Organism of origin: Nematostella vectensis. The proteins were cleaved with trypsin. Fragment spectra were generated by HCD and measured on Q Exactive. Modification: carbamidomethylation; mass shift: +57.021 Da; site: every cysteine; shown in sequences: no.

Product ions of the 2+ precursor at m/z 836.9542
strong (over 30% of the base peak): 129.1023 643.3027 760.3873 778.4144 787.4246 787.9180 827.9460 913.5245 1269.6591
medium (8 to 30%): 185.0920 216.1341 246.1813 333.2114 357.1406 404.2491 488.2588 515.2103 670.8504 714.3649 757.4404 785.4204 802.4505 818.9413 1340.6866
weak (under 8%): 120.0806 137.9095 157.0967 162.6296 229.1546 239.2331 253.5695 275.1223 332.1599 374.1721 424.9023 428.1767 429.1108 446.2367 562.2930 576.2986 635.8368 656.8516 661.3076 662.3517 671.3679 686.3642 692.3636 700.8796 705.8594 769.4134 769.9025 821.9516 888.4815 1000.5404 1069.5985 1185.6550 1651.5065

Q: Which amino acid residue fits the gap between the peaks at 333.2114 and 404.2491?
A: The spacing of 71.0377 matches alanine (A), whose residue mass is 71.0371.

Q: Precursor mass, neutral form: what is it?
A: 1671.894 Da; that is (m/z − 1.00728) times 2.

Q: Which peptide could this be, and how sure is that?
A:
1) SPFRPTVKPSGDASKV (0.99)

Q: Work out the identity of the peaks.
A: 120.0806: immonium F, 157.0967: a2, 185.0920: b2, 216.1341: internal-SK, 229.1546: y2-17, 246.1813: y2, 332.1599: b3, 333.2114: y3, 357.1406: internal-PSGD, 404.2491: y4, 428.1767: internal-PSGDA, 488.2588: b4, 515.2103: internal-PSGDAS, 576.2986: y6, 670.8504: b13^2, 671.3679: y13^2, 686.3642: b6, 705.8594: b14-17^2, 714.3649: b14^2, 760.3873: y8, 769.4134: b15-18^2, 769.9025: b15-17^2, 778.4144: b15^2, 785.4204: b7, 827.9460: p-18^2, 888.4815: y9, 913.5245: b8, 1185.6550: y12, 1269.6591: b12, 1340.6866: b13

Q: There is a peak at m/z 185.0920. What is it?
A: m/z 185.0920 is assigned as b2, that is, the first 2 residues (SP), charge 1+.